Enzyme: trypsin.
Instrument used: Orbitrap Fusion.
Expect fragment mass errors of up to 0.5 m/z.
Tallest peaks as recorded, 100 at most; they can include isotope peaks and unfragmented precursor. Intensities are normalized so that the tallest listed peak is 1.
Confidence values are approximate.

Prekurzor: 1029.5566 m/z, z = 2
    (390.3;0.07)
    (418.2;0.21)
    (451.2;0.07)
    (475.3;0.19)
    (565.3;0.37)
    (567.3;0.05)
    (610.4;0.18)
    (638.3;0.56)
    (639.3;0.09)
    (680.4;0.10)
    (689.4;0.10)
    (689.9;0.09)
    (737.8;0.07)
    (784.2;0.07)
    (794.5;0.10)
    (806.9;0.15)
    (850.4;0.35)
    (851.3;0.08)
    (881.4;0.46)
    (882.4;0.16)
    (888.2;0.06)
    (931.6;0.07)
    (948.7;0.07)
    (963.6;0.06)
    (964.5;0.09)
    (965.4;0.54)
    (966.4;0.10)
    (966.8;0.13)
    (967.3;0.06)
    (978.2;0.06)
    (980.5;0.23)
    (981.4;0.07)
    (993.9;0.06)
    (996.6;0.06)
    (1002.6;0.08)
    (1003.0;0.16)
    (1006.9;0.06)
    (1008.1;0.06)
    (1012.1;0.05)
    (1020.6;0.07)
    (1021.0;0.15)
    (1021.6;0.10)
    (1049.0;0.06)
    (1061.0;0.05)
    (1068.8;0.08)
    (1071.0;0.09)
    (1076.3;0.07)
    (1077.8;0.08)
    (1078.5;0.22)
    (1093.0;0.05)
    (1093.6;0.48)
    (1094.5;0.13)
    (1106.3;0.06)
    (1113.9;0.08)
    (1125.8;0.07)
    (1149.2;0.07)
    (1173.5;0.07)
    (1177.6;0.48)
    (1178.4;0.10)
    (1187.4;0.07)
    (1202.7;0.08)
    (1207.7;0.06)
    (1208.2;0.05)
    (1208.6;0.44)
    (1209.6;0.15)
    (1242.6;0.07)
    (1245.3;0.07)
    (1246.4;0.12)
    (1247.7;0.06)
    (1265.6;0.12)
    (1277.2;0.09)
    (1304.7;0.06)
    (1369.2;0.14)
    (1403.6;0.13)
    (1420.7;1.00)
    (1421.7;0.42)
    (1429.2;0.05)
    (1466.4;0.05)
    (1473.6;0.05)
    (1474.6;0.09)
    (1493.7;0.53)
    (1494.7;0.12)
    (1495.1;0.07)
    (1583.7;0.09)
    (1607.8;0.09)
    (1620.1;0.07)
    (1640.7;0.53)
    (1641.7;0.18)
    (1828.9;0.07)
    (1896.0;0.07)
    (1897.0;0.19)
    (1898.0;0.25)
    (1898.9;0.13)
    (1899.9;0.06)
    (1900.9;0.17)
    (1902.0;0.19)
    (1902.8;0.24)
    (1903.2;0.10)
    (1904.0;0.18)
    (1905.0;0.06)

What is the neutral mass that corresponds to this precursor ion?
2057.099 Da = 2 × (m/z − 1.00728).

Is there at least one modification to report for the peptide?
Yes, namely a TMTpro tag on the N-terminus and a TMTpro tag on K13.

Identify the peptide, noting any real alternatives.
[TMTpro]-IGYPDDIVSNDNK[TMTpro] [confident, 99%]

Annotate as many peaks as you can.
* 390.3 = a1
* 418.2 = b1
* 451.2 = y1
* 475.3 = b2
* 565.3 = y2
* 610.4 = a3
* 638.3 = b3
* 639.3 = b3 isotope
* 680.4 = y3
* 794.5 = y4
* 850.4 = b5
* 851.3 = b5 isotope
* 881.4 = y5
* 882.4 = y5 isotope
* 965.4 = b6
* 966.4 = b6 isotope
* 980.5 = y6
* 981.4 = y6 isotope
* 1020.6 = p-H2O 2+
* 1078.5 = b7
* 1093.6 = y7
* 1094.5 = y7 isotope
* 1177.6 = b8
* 1178.4 = b8 isotope
* 1208.6 = y8
* 1209.6 = y8 isotope
* 1403.6 = y10-NH3
* 1420.7 = y10
* 1421.7 = y10 isotope
* 1493.7 = b11
* 1494.7 = b11 isotope
* 1583.7 = y11
* 1607.8 = b12
* 1640.7 = y12
* 1641.7 = y12 isotope